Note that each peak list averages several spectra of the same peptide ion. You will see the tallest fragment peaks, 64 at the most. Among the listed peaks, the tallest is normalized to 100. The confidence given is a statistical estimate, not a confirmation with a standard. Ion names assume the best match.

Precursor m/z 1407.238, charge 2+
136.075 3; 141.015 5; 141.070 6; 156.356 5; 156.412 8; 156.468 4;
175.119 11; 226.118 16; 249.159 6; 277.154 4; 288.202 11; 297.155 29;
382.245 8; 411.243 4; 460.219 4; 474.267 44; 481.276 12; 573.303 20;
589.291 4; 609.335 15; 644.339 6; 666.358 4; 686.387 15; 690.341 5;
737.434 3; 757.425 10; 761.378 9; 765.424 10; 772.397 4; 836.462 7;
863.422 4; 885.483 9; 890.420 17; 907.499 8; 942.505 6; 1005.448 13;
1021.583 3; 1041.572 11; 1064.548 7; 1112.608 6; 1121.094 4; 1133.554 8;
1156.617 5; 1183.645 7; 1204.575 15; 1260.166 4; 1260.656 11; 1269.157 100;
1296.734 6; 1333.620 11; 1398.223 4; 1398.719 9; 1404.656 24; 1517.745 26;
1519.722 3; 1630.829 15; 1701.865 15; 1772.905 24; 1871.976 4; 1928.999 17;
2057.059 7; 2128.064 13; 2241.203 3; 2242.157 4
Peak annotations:
m/z 1269.157: y_25^2
m/z 474.267: y_4
m/z 297.155: internal PQA
m/z 1517.745: y_14
m/z 1772.905: y_17
m/z 1404.656: y_13
m/z 573.303: b_5
m/z 1928.999: y_19
m/z 890.420: y_8
m/z 226.118: internal PQ
m/z 686.387: b_6
m/z 1701.865: y_16
m/z 1630.829: y_15
m/z 609.335: internal PQAIAQ
m/z 1204.575: y_11
m/z 1005.448: y_9
m/z 481.276: internal PQAIA
m/z 1041.572: b_10
m/z 175.119: y_1
m/z 288.202: y_2
m/z 1260.656: y_25-17^2
m/z 1333.620: y_12
m/z 757.425: b_7
m/z 885.483: b_8
m/z 761.378: y_7
m/z 1398.719: precursor-17^2
m/z 1133.554: y_10
m/z 1183.645: b_12
m/z 2057.059: y_20
m/z 1064.548: y_21^2
m/z 1112.608: b_11
m/z 942.505: b_9
m/z 1296.734: b_13
m/z 249.159: a_2
m/z 1156.617: y_23^2
m/z 690.341: y_6
m/z 1871.976: y_18
m/z 277.154: b_2
m/z 589.291: y_5
m/z 1121.094: y_22^2
m/z 1398.223: precursor-18^2
m/z 1260.166: y_25-18^2
m/z 136.075: immonium Y
Sequences that fit:
1. YIPQAIAQGVAAIIAEAKDEATDGEIR (prob. 0.99)
Monoisotopic mass: 2812.4607 Da
Explained intensity: 84%
Cleavages seen: 23 of 26
Protein match: UDP-N-acetylmuramoyl-L-alanyl-D-glutamate--2,6-diaminopimelate ligase (murE, P22188)
Location: 51-77
Taxon: Escherichia coli

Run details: The sample was taken from Escherichia coli. MS2 fragmentation method: HCD.